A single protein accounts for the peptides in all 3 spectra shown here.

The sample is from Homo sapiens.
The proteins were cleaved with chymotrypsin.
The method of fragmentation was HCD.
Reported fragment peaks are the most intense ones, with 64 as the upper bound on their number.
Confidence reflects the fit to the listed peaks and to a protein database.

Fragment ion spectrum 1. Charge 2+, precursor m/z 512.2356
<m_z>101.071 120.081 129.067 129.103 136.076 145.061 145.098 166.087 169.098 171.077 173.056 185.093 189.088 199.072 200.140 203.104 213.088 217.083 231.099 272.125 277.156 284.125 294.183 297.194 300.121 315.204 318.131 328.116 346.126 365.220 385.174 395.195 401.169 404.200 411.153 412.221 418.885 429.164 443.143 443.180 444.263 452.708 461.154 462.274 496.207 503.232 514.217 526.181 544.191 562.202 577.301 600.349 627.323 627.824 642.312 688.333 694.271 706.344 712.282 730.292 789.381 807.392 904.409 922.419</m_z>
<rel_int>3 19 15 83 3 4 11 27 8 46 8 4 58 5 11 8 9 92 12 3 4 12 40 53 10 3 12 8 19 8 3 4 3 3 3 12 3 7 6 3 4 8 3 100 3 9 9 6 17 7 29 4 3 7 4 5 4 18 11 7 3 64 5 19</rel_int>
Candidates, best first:
1. TDTEDPAKF (confidence 99%)
What each peak is: 462.27 y4; 217.08 b2; 807.39 y7; 189.09 a2; 297.19 PAK internal; 294.18 y2; 577.30 y5; 166.09 y1; 922.42 y8; 120.08 F immonium; 346.13 DTE internal; 706.34 y6; 544.19 b5-H2O; 318.13 b3; 231.10 TE internal; 412.22 DPAK internal; 284.13 DPA internal; 200.14 AK internal; 712.28 b7-H2O; 300.12 b3-H2O; 213.09 DP internal; 503.23 precursor-H2O 2+; 328.12 DTE-H2O internal; 203.10 TE-CO internal; 452.71 y8-H2O 2+; 169.10 PA internal; 365.22 y3; 730.29 b7; 429.16 b4-H2O; 562.20 b5; 688.33 y6-H2O; 904.41 y8-H2O; 199.07 b2-H2O; 395.20 y7-H2O 2+; 277.16 y2-NH3; 444.26 y4-H2O; 185.09 DP-CO internal; 789.38 y7-H2O; 461.15 DTED internal; 404.20 y7 2+; 443.18 TEDP internal

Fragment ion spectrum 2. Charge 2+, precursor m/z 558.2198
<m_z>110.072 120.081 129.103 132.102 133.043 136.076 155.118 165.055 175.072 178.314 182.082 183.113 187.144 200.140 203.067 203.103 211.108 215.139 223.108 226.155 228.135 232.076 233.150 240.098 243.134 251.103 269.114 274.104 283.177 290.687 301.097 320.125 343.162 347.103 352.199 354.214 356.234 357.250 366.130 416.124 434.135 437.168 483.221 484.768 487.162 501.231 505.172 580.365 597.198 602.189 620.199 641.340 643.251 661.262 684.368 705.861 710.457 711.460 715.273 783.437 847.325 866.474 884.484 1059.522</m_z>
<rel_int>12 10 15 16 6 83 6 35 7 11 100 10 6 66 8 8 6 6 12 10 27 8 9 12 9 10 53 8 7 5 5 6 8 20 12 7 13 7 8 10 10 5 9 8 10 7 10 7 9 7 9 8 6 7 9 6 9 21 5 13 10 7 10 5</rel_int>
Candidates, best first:
1. NLDGTC[Carbamidomethyl]ADSY (confidence 99%)
What each peak is: 182.08 y1; 136.08 Y immonium; 200.14 a2; 269.11 y2; 228.14 b2; 347.10 C[Carbamidomethyl]AD internal; 847.33 b8; 434.14 DGTC[Carbamidomethyl] internal; 251.10 y2-H2O; 483.22 b5-H2O; 597.20 y5-H2O; 366.13 y3-H2O; 343.16 b3; 232.08 C[Carbamidomethyl]A internal; 203.07 DS internal; 274.10 DGT internal; 501.23 b5; 661.26 b6; 175.07 DS-CO internal; 643.25 b6-H2O; 211.11 b2-NH3; 133.04 C(cam) immonium; 437.17 y4-H2O; 715.27 b7-NH3

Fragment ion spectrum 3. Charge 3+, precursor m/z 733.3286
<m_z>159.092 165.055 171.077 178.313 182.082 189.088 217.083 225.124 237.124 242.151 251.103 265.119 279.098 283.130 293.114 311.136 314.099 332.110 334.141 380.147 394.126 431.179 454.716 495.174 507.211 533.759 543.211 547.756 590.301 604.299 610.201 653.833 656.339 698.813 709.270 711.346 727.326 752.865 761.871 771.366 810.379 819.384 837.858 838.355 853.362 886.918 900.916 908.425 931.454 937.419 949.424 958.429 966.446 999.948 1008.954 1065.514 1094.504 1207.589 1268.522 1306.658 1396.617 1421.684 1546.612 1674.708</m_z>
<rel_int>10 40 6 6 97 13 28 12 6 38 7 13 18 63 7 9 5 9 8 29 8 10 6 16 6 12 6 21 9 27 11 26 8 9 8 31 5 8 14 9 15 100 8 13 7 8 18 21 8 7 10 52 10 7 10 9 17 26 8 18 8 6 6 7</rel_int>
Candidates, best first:
1. LQKGNDDHWIVDTDYDTY (confidence 99%)
What each peak is: 819.38 b14 2+; 182.08 y1; 283.13 y2; 958.43 b16 2+; 242.15 b2; 711.35 b12 2+; 380.15 y3-H2O; 217.08 DT internal; 604.30 b10 2+; 1207.59 b10; 653.83 b11 2+; 908.43 b8; 547.76 b9 2+; 1306.66 b11; 279.10 DY internal; 900.92 b15 2+; 1094.50 b9; 495.17 DTDY internal; 810.38 b14-H2O 2+; 761.87 b13 2+; 189.09 DT-CO internal; 265.12 y2-H2O; 225.12 b2-NH3; 1008.95 b17 2+; 159.09 W immonium; 949.42 b16-H2O 2+; 431.18 VDTD internal; 332.11 DTD internal; 771.37 b7; 656.34 b6; 394.13 DYD internal; 752.87 b13-H2O 2+; 999.95 b17-H2O 2+; 251.10 DY-CO internal; 454.72 b8 2+; 543.21 y4-H2O; 1421.68 b12; 727.33 precursor-H2O 3+; 314.10 DTD-H2O internal

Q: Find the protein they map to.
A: Retinol-binding protein 4 (RBP4, P02753).

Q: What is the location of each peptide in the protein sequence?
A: TDTEDPAKF (96-104), LQKGNDDHWIVDTDYDTY (115-132), NLDGTCADSY (142-151).

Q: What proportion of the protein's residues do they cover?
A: 37 out of 201 residues (18%).